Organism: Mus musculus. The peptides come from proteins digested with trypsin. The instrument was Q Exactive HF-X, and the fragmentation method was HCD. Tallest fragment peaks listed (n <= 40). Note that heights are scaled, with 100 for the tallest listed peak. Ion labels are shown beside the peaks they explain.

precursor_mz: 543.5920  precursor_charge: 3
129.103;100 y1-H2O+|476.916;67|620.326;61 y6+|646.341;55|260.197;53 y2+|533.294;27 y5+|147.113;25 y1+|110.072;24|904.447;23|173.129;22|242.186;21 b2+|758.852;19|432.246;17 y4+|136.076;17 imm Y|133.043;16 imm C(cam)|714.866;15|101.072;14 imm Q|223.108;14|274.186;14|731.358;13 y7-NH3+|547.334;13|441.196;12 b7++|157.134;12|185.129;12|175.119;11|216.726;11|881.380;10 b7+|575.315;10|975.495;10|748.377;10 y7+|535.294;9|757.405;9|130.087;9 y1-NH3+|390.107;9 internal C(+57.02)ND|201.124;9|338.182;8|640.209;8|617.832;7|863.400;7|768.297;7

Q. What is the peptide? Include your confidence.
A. LKSYC(+57.02)NDQSTGDIK - very high

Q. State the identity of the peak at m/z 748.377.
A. Assignment for m/z 748.377: y7+, i.e. the last 7 residues (QSTGDIK), charge 1+.

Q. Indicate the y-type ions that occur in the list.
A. y1, y2, y4, y5, y6 and y7.

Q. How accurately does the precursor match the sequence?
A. Error +1.8 ppm vs. calculated m/z 543.5910.